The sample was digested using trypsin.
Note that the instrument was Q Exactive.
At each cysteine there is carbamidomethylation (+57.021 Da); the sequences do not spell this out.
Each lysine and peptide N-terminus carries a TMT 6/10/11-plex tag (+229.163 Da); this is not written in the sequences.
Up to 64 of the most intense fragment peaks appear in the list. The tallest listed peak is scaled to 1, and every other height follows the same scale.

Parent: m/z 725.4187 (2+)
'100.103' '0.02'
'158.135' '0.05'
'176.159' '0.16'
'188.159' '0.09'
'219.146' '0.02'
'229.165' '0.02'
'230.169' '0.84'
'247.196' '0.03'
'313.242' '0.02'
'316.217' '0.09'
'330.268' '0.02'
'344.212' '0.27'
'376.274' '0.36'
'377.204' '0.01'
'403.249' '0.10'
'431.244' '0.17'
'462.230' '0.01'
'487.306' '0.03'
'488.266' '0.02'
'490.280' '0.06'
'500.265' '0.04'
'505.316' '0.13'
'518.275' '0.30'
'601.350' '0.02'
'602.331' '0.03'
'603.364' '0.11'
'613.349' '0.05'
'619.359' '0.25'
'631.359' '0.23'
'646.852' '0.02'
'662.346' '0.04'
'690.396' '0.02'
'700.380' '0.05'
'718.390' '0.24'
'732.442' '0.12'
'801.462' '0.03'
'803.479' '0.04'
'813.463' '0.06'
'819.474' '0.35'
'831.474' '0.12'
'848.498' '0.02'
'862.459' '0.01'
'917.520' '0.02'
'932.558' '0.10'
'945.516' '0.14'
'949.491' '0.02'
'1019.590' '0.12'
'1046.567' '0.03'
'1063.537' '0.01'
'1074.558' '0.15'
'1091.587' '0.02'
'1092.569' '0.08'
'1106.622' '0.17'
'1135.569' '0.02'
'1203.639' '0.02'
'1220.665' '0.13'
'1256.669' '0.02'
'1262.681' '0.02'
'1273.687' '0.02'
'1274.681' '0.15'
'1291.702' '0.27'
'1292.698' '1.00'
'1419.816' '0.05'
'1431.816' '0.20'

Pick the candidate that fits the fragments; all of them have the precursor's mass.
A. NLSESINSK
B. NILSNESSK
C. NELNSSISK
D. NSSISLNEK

Option: D; peptide: NSSISLNEK. b and y ions matched: 4 for A, 4 for B, 5 for C and 16 for D.

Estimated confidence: confident, 99%
Labelled peaks: 230.169 -> intact tag, 316.217 -> a1, 344.212 -> b1, 376.274 -> y1, 403.249 -> a2, 431.244 -> b2, 487.306 -> y2-H2O, 490.280 -> a3, 500.265 -> b3-H2O, 505.316 -> y2, 518.275 -> b3, 601.350 -> y3-H2O, 602.331 -> y3-NH3, 603.364 -> a4, 613.349 -> b4-H2O, 619.359 -> y3, 631.359 -> b4, 690.396 -> a5, 700.380 -> b5-H2O, 718.390 -> b5, 732.442 -> y4, 801.462 -> y5-H2O, 803.479 -> a6, 813.463 -> b6-H2O, 819.474 -> y5, 831.474 -> b6, 917.520 -> a7, 932.558 -> y6, 945.516 -> b7, 1019.590 -> y7, 1046.567 -> a8, 1074.558 -> b8, 1106.622 -> y8